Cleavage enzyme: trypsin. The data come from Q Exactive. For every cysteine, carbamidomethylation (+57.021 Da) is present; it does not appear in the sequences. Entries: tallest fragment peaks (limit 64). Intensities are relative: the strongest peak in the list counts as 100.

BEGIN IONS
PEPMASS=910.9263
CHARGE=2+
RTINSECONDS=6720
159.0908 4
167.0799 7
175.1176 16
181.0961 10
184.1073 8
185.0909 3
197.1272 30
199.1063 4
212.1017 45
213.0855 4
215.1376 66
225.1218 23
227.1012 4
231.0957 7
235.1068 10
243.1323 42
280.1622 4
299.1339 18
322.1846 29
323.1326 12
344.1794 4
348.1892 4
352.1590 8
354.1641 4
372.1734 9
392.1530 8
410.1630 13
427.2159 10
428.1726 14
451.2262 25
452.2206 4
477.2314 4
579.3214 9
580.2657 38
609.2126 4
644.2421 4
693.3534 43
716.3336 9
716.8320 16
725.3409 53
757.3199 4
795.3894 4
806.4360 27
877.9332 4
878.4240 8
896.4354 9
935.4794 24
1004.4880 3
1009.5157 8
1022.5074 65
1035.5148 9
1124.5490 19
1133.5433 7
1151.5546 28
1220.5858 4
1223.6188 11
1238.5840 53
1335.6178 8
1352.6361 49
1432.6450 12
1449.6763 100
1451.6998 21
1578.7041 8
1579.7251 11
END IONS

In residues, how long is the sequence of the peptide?
The peptide has 15 residues.

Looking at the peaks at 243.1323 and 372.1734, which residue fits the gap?
For a gap of 129.0411, the match is glutamate (E), with residue mass 129.0426.

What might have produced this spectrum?
ELEPNSESEIIEEFR
Conf.: near certain, 99%

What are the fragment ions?
175.12 = y1 | 184.11 = internal PN-CO | 199.11 = internal EP-CO | 212.10 = internal PN | 215.14 = a2 | 225.12 = b2-H2O | 227.10 = internal EP | 243.13 = b2 | 299.13 = internal PNS | 322.18 = y2 | 344.18 = a3 | 354.16 = b3-H2O | 372.17 = b3 | 428.17 = internal EPNS | 451.23 = y3 | 580.27 = y4 | 693.35 = y5 | 716.33 = y12-H2O²⁺ | 716.83 = y12-NH3²⁺ | 725.34 = y12²⁺ | 806.44 = y6 | 935.48 = y7 | 1004.49 = y8-H2O | 1022.51 = y8 | 1133.54 = y9-H2O | 1151.55 = y9 | 1238.58 = y10 | 1432.65 = y12-NH3 | 1449.68 = y12 | 1578.70 = y13

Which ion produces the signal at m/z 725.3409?
m/z 725.3409 is labelled y12²⁺, which refers to the last 12 residues (PNSESEIIEEFR), charge 2+.

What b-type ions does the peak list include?
b2 and b3.

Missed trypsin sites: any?
No missed cleavages.